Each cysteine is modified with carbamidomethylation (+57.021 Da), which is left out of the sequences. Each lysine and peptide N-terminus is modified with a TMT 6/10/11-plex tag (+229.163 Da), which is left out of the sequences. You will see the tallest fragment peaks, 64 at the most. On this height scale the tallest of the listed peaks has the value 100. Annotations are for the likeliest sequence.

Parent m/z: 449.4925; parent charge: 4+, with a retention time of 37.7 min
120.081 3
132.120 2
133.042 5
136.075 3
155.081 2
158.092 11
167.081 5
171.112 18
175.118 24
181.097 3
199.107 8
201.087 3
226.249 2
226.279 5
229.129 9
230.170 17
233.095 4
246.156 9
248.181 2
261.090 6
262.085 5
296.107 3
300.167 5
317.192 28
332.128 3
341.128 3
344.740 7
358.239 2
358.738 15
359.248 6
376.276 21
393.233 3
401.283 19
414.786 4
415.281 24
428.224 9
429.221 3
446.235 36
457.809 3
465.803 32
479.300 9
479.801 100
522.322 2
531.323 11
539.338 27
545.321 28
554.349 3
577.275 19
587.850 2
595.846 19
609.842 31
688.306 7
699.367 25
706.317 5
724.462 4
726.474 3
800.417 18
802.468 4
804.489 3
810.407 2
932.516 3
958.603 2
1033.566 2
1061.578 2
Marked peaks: 479.801: b4 2+, 446.235: y4, 609.842: b6 2+, 317.192: y3, 545.321: b5 2+, 415.281: b3 2+, 175.118: y1, 577.275: y5, 230.170: cleaved tag, 358.738: b2 2+, 158.092: y1-NH3, 428.224: y4-H2O, 246.156: y2, 229.129: y2-NH3, 688.306: y6-H2O, 261.090: int(EM), 706.317: y6, 300.167: y3-NH3, 233.095: int(EM-CO), 201.087: int(EA), 332.128: int(MEA), 958.603: b4
Best candidate: EKLEMEMEAAR
Confidence in the match: 99%
Mods: only the fixed ones
Elemental formula: C70[13C]8H133N17[15N]2O24S2
Monoisotopic mass: 1793.9421 Da
Precursor error: -0.7 ppm
Share of listed intensity explained: 56%
Bonds covered: 9 of 10
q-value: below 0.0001
Taxon: Homo sapiens
Measured neutral mass: 1793.941 Da

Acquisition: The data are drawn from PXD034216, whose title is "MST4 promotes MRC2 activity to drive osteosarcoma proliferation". Organism of origin: Homo sapiens. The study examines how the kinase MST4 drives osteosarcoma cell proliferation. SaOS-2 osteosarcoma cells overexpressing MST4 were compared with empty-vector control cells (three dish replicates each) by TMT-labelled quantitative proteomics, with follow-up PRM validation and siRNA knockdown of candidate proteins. Cleaved with trypsin. The instrument was Orbitrap Fusion, and the fragmentation method was HCD.